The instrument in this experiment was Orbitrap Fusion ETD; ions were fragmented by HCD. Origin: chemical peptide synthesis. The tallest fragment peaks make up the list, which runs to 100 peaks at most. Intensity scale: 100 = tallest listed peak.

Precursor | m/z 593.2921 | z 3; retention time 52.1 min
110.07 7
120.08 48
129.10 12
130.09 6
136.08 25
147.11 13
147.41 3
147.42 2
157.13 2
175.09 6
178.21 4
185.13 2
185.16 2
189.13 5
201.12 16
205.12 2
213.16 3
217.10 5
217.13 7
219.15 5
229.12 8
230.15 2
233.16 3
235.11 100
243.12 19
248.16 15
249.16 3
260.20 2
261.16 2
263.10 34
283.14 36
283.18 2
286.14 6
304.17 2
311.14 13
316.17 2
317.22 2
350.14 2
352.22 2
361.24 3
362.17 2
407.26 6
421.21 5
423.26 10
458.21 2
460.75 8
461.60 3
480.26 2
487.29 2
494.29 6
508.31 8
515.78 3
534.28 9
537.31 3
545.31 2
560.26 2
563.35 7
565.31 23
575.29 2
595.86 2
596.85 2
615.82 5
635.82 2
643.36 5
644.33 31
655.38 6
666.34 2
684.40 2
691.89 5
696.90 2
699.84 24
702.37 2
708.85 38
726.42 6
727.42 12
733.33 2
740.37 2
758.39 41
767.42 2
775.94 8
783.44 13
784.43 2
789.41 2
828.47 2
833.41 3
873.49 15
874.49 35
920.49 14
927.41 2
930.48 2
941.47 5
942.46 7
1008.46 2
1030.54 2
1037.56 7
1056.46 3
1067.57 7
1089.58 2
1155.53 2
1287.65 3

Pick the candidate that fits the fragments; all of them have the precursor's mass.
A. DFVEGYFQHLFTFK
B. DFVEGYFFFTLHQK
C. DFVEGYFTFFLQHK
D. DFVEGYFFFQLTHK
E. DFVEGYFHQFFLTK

The answer is DFVEGYFHQFFLTK, option E. The counts of b and y ions that match are 13 for A, 12 for B, 12 for C, 12 for D and 17 for E.

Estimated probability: 0.99
Identified fragments: 147.11 is y1, 248.16 is y2, 361.24 is y3, 508.31 is y4, 655.38 is y5, 783.44 is y6, 920.49 is y7, 460.75 is y7(2+), 1067.57 is y8, 534.28 is y8(2+), 615.82 is y9(2+), 1287.65 is y10, 644.33 is y10(2+), 708.85 is y11(2+), 758.39 is y12(2+), 263.10 is b2, 362.17 is b3, 129.10 is y1-H2O, 130.09 is y1-NH3, 230.15 is y2-H2O, 635.82 is y10-NH3(2+), 699.84 is y11-H2O(2+), 235.11 is a2, 201.12 is internal VE-CO, 229.12 is internal VE, 233.16 is internal FL-CO, 261.16 is internal FL, 283.14 is internal YF-CO, 286.14 is internal VEG, 311.14 is internal YF, 350.14 is internal EGY, 560.26 is internal FHQF, 110.07 is imm(H), 120.08 is imm(F), 136.08 is imm(Y), 249.16 is y2+i, 784.43 is y6+i